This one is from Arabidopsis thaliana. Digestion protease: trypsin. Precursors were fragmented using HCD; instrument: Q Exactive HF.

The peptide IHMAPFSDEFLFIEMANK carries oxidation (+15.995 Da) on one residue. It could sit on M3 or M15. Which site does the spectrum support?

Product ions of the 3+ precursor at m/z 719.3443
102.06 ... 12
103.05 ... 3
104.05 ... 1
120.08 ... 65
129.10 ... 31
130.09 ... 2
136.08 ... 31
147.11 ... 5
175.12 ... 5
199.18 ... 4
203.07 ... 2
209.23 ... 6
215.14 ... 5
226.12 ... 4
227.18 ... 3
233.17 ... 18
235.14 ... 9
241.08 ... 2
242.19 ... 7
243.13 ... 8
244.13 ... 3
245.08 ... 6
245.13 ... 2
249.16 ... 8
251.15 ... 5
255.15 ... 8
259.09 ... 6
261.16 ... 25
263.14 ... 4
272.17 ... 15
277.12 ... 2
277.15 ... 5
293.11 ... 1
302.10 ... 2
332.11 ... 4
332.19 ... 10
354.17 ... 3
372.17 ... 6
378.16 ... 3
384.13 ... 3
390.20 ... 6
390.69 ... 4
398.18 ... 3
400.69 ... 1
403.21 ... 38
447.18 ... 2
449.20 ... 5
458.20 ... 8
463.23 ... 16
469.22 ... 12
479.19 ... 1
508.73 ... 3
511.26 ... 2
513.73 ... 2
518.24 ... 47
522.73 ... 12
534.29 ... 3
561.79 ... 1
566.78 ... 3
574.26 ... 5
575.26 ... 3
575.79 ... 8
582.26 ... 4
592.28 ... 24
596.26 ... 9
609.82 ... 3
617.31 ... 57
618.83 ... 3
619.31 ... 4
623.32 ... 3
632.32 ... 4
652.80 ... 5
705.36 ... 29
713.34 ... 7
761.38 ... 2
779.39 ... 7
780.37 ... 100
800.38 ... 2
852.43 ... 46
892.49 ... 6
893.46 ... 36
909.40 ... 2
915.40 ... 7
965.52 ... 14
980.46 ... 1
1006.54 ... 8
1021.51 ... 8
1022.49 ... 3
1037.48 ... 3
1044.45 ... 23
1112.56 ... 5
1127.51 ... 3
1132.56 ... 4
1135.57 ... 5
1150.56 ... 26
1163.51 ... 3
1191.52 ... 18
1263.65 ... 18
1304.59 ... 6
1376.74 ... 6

The modification lies on M3, hence IHM[+15.9949]APFSDEFLFIEMANK. Looking at y5 at 592.28, y6 at 705.36 and y7 at 852.43, the match is with M3, not with M15.

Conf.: almost certain
Peak annotations: 102.06 (immonium E); 104.05 (immonium M); 120.08 (immonium F); 129.10 (y1-H2O); 130.09 (y1-NH3); 147.11 (y1); 244.13 (y2-NH3); 251.15 (b2); 261.16 (y2); 332.11 (internal SDE); 332.19 (y3); 390.20 (internal EFL); 398.18 (b3); 400.69 (b7++); 447.18 (internal PFSD); 449.20 (b8-H2O++); 458.20 (b8++); 463.23 (y4); 469.22 (b4); 513.73 (b9-H2O++); 522.73 (b9++); 574.26 (y5-H2O); 592.28 (y5); 596.26 (b10++); 652.80 (b11++); 705.36 (y6); 713.34 (b6); 800.38 (b7); 852.43 (y7); 915.40 (b8); 965.52 (y8); 1044.45 (b9); 1163.51 (a10); 1191.52 (b10); 1304.59 (b11)